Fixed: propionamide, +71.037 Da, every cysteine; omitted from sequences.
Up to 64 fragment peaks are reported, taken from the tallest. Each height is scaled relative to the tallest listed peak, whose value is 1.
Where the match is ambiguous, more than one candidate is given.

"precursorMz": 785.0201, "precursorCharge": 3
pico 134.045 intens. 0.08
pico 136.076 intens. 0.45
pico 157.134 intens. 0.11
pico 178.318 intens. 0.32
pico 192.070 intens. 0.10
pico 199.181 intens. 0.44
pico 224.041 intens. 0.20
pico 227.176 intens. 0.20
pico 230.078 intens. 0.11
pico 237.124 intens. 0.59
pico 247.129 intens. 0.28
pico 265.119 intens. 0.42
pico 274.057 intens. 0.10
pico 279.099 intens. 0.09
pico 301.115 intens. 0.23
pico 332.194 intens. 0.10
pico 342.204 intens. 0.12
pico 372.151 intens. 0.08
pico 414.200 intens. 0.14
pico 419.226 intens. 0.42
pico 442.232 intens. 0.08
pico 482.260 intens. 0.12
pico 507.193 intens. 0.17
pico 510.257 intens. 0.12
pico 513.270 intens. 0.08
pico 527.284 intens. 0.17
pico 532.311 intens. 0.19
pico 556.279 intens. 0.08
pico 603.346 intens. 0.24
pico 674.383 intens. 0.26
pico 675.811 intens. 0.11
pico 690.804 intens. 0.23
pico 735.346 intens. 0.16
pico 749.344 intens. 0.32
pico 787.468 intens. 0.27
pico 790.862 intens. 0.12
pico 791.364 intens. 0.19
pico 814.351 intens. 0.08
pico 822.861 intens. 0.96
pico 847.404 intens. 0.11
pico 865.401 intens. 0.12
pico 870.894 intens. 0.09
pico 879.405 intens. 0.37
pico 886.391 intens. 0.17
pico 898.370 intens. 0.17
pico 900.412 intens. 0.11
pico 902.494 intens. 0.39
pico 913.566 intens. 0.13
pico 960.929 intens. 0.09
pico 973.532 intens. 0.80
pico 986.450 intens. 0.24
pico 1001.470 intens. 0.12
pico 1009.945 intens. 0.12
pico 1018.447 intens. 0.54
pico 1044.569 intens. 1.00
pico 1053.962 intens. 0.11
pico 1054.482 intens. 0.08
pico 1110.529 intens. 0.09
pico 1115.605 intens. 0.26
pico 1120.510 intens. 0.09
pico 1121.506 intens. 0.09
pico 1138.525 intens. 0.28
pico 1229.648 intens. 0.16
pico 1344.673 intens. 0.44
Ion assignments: y1 (134.045); y2 (247.129); b2 (265.119); b8 (900.412); b9 (1001.470); b10 (1138.525); b12^2+ (675.811); b13^2+ (749.344); b14^2+ (822.861); b15^2+ (879.405); b16^2+ (960.929); b17^2+ (1018.447); b18^2+ (1053.962); b10-H2O (1120.510); b10-NH3 (1121.506); b14-NH3^2+ (814.351); b15-NH3^2+ (870.894); b17-NH3^2+ (1009.945); a2 (237.124); a10 (1110.529); PDFM(ox) internal (507.193); imm(Y) (136.076)
Candidate: TYLNGDHVTHPDFM(ox)LYDALD (high, 99%)
Chemical formula: C105H149N25O35S
Theoretical neutral mass: 2352.0369 Da
Mass error: +0.7 ppm
Bond coverage: 12 of 19
Observed mass: 2352.038 Da
Termini: one end was not made by the enzyme

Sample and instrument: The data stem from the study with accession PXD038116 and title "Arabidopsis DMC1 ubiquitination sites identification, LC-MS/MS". Experimental condition: organism: Arabidopsis thaliana; material: recombinant DMC1 protein purified from Escherichia coli; treatment: in vitro ubiquitination assay. The digestion used trypsin. Mass spectrometer: Orbitrap Fusion Lumos.